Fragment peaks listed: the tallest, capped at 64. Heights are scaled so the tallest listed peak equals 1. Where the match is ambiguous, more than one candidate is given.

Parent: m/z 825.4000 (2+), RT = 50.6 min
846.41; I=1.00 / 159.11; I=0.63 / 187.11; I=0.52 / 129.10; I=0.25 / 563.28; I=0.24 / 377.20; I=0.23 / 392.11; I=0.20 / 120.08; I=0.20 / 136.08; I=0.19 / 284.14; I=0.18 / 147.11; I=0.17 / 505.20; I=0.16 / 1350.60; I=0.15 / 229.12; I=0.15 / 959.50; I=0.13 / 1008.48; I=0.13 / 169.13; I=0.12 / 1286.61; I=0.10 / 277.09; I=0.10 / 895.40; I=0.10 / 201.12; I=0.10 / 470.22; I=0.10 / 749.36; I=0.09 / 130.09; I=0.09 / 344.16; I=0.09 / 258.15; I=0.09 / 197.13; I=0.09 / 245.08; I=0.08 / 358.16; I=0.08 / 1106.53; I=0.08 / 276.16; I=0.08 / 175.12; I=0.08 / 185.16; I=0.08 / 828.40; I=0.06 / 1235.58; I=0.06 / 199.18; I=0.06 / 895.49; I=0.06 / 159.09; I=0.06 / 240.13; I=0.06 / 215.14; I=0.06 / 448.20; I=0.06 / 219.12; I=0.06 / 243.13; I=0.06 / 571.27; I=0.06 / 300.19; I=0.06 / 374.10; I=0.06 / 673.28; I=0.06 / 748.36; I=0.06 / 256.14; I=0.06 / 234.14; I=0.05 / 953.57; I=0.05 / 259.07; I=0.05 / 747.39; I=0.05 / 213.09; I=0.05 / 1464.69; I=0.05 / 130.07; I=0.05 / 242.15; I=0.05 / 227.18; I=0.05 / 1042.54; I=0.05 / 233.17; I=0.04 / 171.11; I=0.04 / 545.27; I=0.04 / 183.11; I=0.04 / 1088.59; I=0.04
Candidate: SVIDEM[+15.9949]IPWWTEK - high, 99%
Mods: oxidation on M6
Monoisotopic mass: 1648.7807 Da
Error: +2.9 ppm
Order not fixed by the main ion series: S1-V2
Explained peaks:
846.41; I=1.00 y6 / 159.11; I=0.63 a2 / 187.11; I=0.52 b2 / 129.10; I=0.25 y1-18 / 563.28; I=0.24 y4 / 377.20; I=0.23 y3 / 392.11; I=0.20 DEM[+15.9949] internal / 120.08; I=0.20 ? / 136.08; I=0.19 ? / 284.14; I=0.18 PW internal / 147.11; I=0.17 y1 / 505.20; I=0.16 IDEM[+15.9949] internal / 1350.60; I=0.15 y10 / 229.12; I=0.15 ID internal / 959.50; I=0.13 y7 / 1008.48; I=0.13 ? / 169.13; I=0.12 ? / 1286.61; I=0.10 y10-64 / 277.09; I=0.10 EM[+15.9949] internal / 895.40; I=0.10 ? / 201.12; I=0.10 ID-28 internal / 470.22; I=0.10 PWW internal / 749.36; I=0.09 y5 / 130.09; I=0.09 y1-17 / 344.16; I=0.09 ? / 258.15; I=0.09 y2-18 / 197.13; I=0.09 ? / 245.08; I=0.08 DE internal / 358.16; I=0.08 IDE internal / 1106.53; I=0.08 y8 / 276.16; I=0.08 y2 / 175.12; I=0.08 ? / 185.16; I=0.08 ? / 828.40; I=0.06 y6-18 / 1235.58; I=0.06 y9 / 199.18; I=0.06 ? / 895.49; I=0.06 ? / 159.09; I=0.06 Imm-W / 240.13; I=0.06 ? / 215.14; I=0.06 ? / 448.20; I=0.06 ? / 219.12; I=0.06 ? / 243.13; I=0.06 ? / 571.27; I=0.06 PWWT internal / 300.19; I=0.06 b3 / 374.10; I=0.06 DEM[+15.9949]-18 internal / 673.28; I=0.06 b6-18 / 748.36; I=0.06 ? / 256.14; I=0.06 PW-28 internal / 234.14; I=0.05 ? / 953.57; I=0.05 ? / 259.07; I=0.05 EM[+15.9949]-18 internal / 747.39; I=0.05 ? / 213.09; I=0.05 ? / 1464.69; I=0.05 ? / 130.07; I=0.05 ? / 242.15; I=0.05 ? / 227.18; I=0.05 ? / 1042.54; I=0.05 y8-64 / 233.17; I=0.04 ? / 171.11; I=0.04 ? / 545.27; I=0.04 y4-18 / 183.11; I=0.04 ? / 1088.59; I=0.04 ?

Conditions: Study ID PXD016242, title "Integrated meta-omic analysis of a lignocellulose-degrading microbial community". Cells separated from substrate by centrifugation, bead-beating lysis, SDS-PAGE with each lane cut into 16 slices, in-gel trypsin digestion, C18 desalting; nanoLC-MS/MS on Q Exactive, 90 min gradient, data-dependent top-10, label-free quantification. Experimental condition: organism: SEM1b microbial consortium (Ruminiclostridium thermocellum, Coprothermobacter proteolyticus, Methanothermobacter thermautotrophicus and others); material: cells from culture; medium: spruce cellulose medium; time: 23 h. The protease used was trypsin. Data were collected with HCD fragmentation on Q Exactive.